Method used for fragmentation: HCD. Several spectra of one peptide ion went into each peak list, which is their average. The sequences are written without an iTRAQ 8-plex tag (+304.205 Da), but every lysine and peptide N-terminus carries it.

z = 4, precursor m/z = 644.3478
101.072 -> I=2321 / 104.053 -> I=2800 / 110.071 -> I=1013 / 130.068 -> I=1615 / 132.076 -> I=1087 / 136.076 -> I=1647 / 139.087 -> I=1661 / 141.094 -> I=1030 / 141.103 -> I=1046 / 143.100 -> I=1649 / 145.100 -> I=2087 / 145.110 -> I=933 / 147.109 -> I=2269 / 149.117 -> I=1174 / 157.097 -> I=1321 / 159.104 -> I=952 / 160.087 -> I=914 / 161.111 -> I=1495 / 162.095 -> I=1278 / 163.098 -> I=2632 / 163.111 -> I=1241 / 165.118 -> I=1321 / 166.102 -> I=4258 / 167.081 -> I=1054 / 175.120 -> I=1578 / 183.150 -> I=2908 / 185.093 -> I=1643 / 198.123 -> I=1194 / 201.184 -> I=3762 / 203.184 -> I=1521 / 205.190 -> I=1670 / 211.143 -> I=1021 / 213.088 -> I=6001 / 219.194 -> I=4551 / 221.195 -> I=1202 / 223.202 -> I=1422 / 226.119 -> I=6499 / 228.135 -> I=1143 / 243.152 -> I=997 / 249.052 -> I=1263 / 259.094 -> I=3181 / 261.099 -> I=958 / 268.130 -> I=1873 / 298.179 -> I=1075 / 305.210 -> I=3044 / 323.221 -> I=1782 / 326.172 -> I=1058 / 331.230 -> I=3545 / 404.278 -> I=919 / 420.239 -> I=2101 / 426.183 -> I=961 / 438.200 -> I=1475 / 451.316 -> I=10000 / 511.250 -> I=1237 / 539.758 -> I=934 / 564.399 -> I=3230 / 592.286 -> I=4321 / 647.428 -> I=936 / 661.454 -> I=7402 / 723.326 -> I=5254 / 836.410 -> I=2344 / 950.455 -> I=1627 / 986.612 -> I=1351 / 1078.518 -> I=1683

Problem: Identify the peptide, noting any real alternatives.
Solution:
1) N[Deamidated]GDMLNQPSTPQPDIPLK (high, 99%)

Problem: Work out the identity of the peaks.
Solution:
451.32	y_1
661.45	y_3
723.33	b_4
592.29	b_3
331.23	y_3(2+)
564.40	y_2
305.21	whole tag
104.05	M immonium
836.41	b_5
101.07	Q immonium
420.24	b_1
1078.52	b_7
950.46	b_6
438.20	int(PQPD)
986.61	y_6
511.25	int(PSTPQ)
326.17	int(PDI)

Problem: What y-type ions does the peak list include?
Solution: y1, y2, y3 and y6.

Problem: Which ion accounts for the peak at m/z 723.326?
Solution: The peak at m/z 723.326 is assigned to b_4, which represents the first 4 residues (NGDM), charge 1+.

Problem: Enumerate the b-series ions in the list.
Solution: b1, b3, b4, b5, b6 and b7.

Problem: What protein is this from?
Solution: Uncharacterized protein YhhA (yhhA, P0ADX7), residues 125 to 142.